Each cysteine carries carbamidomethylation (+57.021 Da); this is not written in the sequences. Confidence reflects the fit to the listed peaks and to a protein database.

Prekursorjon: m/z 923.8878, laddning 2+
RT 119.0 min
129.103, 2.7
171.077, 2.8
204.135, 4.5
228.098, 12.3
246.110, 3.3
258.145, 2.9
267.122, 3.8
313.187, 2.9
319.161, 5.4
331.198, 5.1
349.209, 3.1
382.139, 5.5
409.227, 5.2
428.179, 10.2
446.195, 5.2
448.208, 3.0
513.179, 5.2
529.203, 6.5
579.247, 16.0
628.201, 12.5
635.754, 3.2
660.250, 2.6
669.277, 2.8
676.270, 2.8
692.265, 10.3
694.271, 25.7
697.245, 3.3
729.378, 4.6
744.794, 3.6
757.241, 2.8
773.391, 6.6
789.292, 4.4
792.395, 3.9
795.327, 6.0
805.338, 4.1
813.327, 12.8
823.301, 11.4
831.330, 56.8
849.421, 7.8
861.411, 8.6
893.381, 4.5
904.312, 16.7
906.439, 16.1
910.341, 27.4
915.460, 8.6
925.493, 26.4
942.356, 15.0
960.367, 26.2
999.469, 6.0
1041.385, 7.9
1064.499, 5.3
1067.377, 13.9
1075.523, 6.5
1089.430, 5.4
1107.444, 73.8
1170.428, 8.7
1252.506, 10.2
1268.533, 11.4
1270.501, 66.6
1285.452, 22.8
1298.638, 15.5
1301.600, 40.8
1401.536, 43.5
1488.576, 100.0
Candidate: STGISMYFEHDMEDGK [very strong]
Modified residues: none | Theoretical neutral mass: 1845.7550 Da | Matched intensity: 60% | Backbone bonds with an ion: 12 of 15 | Protein match: Elongation factor 2, putative (BN1205_043820, B6KID3) | Residues: 72-87 | Species: Toxoplasma gondii | Observed mass: 1845.761 Da | Residues whose order the peaks leave open: S1-G3, G15-K16
Assigned peaks:
129.103 y1-H2O
171.077 b2-H2O
204.135 y2
228.098 b3-H2O
246.110 b3
258.145 internal GIS
319.161 y3
448.208 y4
513.179 internal EHDM
529.203 internal FEHD
579.247 y5
635.754 y10++
676.270 y6-H2O
692.265 y11-H2O++
694.271 y6
744.794 y12++
813.327 y7-H2O
831.330 y7
942.356 y8-H2O
960.367 y8
1089.430 y9-H2O
1107.444 y9
1252.506 y10-H2O
1268.533 b11
1270.501 y10
1401.536 y11
1488.576 y12

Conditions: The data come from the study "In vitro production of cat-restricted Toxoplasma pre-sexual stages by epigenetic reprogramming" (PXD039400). Species in the dataset: Homo sapiens and Toxoplasma gondii RH. Sample details: strain: RH AP2XII-1 mAID / AP2XI-2 mAID; material: infected human foreskin fibroblast cells; genotype: AP2XII-1 and AP2XI-2 conditional double knockdown (auxin-inducible degron); treatment: indole-3-acetic acid (AP2 depletion); time: 48 h; medium: DMEM with 10% fetal bovine serum. The proteins underwent trypsin digestion. Data acquired on Q Exactive HF.